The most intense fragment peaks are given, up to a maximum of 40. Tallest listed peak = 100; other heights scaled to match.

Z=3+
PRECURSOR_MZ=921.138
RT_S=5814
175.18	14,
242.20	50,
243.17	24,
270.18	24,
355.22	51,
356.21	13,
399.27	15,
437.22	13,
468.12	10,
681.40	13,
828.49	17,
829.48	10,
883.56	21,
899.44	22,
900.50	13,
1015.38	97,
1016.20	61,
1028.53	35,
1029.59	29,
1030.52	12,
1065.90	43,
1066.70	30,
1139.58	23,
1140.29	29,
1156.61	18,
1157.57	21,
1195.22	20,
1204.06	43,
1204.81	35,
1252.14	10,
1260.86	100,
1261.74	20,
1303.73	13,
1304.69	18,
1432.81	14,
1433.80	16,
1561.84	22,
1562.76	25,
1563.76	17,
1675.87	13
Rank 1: IKIEFTPEQ[+0.9840]IEEFKEAFMLFDR (uncertain, 45%); or IKIEFTPEQIEEFKEAFMLFDR selected as M+1 (outside chance, 30%)
Deamidation and a 13C precursor both add about 1 Da.
Observed mass: 2760.392 Da
Annotation (first sequence): y1 at 175.18; b2 at 242.20; b3 at 355.22; b3 13C at 356.21; y3 at 437.22; y5 at 681.40; y6 at 828.49; y21^3 at 883.56; y7 at 899.44; y7 13C at 900.50; y16^2 at 1015.38; y8 at 1028.53; y17^2 at 1065.90; y18^2 or y9-NH3 at 1139.58; y9 at 1156.61; y19-H2O^2 at 1195.22; y19^2 at 1204.06; y20^2 at 1260.86; y10 at 1303.73; y11 at 1432.81; y11 13C at 1433.80; y12 at 1561.84; y12 13C at 1562.76

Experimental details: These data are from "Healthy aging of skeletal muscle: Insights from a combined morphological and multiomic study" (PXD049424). The analysed material came from Homo sapiens. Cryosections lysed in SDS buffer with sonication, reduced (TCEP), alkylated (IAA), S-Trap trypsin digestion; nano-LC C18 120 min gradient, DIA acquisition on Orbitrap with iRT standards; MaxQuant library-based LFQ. Peptides were produced with trypsin as the protease. The measurements used Orbitrap Fusion Lumos as the mass spectrometer and HCD for fragmentation. The fragment scans are low resolution (about ±0.5 m/z).